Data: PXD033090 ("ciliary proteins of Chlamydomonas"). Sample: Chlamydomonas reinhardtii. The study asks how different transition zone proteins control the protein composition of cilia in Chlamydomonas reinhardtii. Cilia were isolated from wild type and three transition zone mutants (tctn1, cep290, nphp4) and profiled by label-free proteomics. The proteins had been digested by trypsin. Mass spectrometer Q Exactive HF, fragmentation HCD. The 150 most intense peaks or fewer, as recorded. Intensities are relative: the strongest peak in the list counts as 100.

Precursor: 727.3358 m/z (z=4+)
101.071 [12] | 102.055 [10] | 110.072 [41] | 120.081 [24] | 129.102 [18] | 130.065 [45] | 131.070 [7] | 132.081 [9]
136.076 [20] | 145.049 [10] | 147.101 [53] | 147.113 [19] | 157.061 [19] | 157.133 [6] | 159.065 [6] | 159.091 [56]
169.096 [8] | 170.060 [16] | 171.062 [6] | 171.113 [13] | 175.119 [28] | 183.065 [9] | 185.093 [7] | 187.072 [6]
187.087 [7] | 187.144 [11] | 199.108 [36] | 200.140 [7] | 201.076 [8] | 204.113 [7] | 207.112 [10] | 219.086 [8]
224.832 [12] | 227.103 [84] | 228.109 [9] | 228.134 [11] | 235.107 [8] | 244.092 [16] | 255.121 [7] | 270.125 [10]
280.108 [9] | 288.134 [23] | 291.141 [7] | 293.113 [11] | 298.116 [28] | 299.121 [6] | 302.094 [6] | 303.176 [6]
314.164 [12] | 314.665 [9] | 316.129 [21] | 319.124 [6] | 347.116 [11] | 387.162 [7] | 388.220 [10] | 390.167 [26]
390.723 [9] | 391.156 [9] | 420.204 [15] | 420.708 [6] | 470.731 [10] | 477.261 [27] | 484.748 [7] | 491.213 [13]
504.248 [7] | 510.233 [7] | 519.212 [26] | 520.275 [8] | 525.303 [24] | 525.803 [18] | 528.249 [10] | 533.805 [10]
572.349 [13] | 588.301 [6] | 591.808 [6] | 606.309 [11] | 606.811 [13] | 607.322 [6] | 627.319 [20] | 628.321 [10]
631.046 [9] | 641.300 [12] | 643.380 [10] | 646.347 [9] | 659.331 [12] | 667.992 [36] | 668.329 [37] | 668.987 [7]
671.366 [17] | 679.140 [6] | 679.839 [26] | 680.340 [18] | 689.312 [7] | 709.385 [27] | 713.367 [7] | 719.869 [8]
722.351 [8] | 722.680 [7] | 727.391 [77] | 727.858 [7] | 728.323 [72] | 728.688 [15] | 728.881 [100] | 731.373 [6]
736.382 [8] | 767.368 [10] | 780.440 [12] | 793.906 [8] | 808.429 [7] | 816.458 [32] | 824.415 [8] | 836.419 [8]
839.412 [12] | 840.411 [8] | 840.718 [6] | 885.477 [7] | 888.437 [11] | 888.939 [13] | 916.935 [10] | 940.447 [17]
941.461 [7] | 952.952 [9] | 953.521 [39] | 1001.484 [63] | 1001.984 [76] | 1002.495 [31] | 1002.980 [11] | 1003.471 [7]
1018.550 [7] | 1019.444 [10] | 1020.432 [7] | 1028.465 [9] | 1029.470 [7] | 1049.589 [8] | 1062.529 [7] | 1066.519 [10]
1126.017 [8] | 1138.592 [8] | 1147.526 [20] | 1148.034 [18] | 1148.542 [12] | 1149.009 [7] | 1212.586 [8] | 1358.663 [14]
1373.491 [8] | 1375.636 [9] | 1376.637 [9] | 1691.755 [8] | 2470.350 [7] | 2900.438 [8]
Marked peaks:
ion	m/z
y1 +R	175.119
y4 +HSE	528.249
y5 +V	627.319
y5 2+	314.164
y7 2+ +PD	420.204
y8 +T	940.447
y8 2+	470.731
y13 2+	767.368
y15 2+ +EI	888.437
y16 2+ +E	952.952
y17 2+ +P	1001.484
y17 3+	667.992
y19 2+ +YE	1147.526
y21 3+ +PE	840.718
b2 +EW	316.129
b3 +A	387.162
b2-H2O	298.116
a1	102.055
a2	288.134
internal PEY	390.167
Q immonium	101.071
H immonium	110.072
Y immonium	136.076
W immonium	159.091
b2-H2O M+1	299.121
y5 2+ M+1	314.665
y7 2+ M+1	420.708
y5 M+1	628.321
y17 3+ M+1	668.329
y15 2+ M+1	888.939
y17 2+ M+1	1001.984
y17 2+ M+2	1002.495
y19 2+ M+1	1148.034
y19 2+ M+2	1148.542
Peptide: EWAPEYEPEEIRPPQDTPDVHSER
Probability correct: 99%
Elemental formula: C127H184N34O45; Calculated monoisotopic mass: 2905.3155 Da; Mass error: -0.5 ppm; Intensity explained: 31%; Bond coverage: 12 of 23; Measured neutral mass: 2905.314 Da; Order not fixed by the main ion series: E1-W2, P4-E5, Y6-E7, E10-I11, R12-D16, P18-D19, H21-E23